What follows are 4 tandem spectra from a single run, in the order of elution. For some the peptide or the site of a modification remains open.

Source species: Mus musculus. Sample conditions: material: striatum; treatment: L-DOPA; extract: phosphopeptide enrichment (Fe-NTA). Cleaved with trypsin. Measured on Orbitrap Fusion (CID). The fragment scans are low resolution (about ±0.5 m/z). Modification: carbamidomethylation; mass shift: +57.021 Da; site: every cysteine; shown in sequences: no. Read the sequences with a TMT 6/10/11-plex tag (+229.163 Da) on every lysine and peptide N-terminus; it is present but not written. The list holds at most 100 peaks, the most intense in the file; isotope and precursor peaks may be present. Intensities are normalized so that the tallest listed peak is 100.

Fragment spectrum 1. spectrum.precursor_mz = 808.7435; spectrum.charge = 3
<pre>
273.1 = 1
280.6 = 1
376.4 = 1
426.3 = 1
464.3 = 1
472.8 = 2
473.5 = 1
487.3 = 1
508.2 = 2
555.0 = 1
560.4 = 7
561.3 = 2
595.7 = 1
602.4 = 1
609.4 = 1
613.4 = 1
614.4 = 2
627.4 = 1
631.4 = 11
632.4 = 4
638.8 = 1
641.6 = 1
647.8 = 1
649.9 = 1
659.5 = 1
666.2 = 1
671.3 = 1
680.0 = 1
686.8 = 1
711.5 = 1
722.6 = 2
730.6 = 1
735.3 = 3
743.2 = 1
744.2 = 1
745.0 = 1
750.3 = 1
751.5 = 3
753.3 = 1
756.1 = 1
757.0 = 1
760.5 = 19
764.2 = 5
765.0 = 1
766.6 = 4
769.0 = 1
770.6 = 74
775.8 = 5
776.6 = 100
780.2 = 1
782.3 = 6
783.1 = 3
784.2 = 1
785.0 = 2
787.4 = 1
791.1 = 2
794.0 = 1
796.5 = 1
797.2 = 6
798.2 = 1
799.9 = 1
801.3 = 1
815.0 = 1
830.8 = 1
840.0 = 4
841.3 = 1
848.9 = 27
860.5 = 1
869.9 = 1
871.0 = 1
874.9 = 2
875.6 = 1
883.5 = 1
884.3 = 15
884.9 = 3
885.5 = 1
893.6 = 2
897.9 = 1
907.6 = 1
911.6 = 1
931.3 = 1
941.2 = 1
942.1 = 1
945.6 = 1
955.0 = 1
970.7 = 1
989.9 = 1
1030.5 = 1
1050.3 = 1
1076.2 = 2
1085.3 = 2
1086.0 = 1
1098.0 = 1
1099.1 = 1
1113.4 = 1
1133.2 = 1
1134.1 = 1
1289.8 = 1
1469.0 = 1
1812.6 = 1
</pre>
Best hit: GEATAERPGEAAVASS(ph)PSKA (70%) or GEATAERPGEAAVAS(ph)SPSKA (5%)
The fragments leave the site open.
What each peak is (top candidate):
mz,ion
472.8,b7^2
560.4,a4
631.4,y4
632.4,y4 M+1
735.3,b13^2
760.5,a6
770.6,b14^2

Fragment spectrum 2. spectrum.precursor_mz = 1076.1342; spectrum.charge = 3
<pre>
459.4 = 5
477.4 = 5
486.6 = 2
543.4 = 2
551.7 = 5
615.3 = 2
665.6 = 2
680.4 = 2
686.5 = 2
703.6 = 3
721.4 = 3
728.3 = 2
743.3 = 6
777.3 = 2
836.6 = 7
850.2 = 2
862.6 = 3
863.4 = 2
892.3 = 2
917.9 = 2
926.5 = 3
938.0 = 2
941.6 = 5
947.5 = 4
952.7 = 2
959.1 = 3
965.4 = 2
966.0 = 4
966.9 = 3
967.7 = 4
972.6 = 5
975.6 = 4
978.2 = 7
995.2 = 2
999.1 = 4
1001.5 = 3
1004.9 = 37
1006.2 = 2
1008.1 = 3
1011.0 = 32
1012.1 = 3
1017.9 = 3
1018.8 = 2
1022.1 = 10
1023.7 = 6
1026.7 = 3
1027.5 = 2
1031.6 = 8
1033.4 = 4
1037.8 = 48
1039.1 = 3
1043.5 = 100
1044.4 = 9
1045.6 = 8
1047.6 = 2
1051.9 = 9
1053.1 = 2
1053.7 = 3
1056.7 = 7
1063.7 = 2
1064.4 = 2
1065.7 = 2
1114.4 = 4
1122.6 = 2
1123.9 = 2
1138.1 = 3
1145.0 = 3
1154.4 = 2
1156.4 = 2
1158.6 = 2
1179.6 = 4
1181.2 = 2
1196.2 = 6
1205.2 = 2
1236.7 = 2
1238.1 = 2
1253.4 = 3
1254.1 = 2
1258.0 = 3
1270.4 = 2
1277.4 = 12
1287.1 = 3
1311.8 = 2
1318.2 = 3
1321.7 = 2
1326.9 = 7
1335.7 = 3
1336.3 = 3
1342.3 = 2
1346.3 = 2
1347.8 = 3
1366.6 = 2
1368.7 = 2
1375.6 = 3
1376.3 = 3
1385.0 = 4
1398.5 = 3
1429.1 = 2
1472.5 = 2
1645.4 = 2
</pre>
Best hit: NDGVKES(ph)SES(ph)TNT(ph)TIEDEDTK (15%) or NDGVKESS(ph)ES(ph)TNT(ph)TIEDEDTK (15%) or NDGVKES(ph)S(ph)ESTNT(ph)TIEDEDTK (15%) or NDGVKES(ph)SES(ph)T(ph)NTTIEDEDTK (10%)
The fragments leave the site open.
What each peak is (top candidate):
mz,ion
477.4,y2
615.3,b4
721.4,y4
836.6,y5
947.5,y6-H2O
965.4,y6
972.6,b5
975.6,b13-H3PO4^2
1043.5,parent-H3PO4^3
1179.6,y8
1196.2,b16^2
1318.2,b18^2
1326.9,b19-H3PO4^2
1335.7,y19-H3PO4^2

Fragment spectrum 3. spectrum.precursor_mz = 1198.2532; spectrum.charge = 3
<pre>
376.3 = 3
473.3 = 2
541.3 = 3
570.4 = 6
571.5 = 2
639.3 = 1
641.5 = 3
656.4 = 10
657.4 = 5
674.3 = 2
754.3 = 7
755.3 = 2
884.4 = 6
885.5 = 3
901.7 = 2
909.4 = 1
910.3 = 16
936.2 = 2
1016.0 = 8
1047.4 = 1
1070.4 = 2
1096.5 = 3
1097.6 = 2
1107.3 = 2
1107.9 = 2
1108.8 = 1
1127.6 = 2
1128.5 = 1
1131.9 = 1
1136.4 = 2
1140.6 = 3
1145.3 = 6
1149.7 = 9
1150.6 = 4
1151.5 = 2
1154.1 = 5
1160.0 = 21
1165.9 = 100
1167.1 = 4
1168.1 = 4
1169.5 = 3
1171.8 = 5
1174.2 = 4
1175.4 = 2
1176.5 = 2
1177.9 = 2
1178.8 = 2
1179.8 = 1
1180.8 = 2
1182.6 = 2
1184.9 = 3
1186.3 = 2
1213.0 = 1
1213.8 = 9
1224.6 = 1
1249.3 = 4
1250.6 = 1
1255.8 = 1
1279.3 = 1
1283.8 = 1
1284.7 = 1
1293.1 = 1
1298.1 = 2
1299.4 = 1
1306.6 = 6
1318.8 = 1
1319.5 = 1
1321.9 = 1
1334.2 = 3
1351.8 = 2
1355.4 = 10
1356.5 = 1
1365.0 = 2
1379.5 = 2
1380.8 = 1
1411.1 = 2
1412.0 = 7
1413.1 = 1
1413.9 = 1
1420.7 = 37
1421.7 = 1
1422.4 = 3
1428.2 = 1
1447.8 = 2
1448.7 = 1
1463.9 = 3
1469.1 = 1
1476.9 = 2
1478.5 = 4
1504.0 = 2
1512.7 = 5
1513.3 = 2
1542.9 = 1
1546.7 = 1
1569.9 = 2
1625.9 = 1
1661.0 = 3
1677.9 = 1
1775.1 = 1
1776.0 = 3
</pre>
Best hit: QNS(ph)DPTSEGPGPSPNPPSWVRPDNEAPPK (55%) or QNSDPT(ph)SEGPGPSPNPPSWVRPDNEAPPK (20%) or QNSDPTS(ph)EGPGPSPNPPSWVRPDNEAPPK (5%) or QNSDPTSEGPGPS(ph)PNPPSWVRPDNEAPPK (5%)
The fragments leave the site open.
What each peak is (top candidate):
mz,ion
376.3,y1
541.3,b3-H3PO4
570.4,y3
571.5,y3 M+1
641.5,y4
656.4,b4-H3PO4
657.4,b4-H3PO4 M+1
754.3,b4
755.3,b4 M+1
884.4,y6
885.5,y6 M+1
910.3,y14^2
1070.4,b8-H3PO4
1096.5,y8
1097.6,y8 M+1
1136.4,y19^2
1165.9,parent-H3PO4^3
1184.9,y20^2
1355.4,b23^2
1412.0,b24^2

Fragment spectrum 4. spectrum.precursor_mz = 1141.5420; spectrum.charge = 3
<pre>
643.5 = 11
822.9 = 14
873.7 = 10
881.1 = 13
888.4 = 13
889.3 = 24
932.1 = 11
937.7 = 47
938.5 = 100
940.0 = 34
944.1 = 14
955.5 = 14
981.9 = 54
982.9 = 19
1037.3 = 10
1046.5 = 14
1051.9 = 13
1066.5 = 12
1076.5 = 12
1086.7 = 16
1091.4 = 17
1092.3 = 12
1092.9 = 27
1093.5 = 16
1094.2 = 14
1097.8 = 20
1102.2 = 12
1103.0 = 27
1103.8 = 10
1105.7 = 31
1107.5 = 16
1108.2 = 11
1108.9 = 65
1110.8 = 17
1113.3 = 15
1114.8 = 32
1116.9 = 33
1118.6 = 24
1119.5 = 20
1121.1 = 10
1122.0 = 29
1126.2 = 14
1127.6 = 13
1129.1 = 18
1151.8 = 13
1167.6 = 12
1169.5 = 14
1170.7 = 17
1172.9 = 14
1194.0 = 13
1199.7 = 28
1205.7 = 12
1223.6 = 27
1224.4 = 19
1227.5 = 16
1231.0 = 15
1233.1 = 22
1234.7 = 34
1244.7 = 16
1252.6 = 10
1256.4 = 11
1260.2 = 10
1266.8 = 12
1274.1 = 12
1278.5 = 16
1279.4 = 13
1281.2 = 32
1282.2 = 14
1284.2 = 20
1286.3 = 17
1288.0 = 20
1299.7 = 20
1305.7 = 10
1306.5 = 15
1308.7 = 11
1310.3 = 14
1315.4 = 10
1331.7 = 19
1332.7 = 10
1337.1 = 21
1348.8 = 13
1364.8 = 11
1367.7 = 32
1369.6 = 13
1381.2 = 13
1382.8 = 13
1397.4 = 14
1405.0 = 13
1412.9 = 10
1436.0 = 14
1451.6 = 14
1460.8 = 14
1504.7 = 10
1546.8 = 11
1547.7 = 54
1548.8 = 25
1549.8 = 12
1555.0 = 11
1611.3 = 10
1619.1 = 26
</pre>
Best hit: TPQSLEMMAIESPPPSEPAAAECQS(ph)PK with an M+1 precursor (40%)
What each peak is:
mz,ion
643.5,b4
937.7,y15^2
981.9,y16^2
1108.9,parent-H3PO4^3
1199.7,y8
1331.7,b10
1332.7,b10 M+1
1367.7,y10
1460.8,b11
1547.7,b12
1548.8,b12 M+1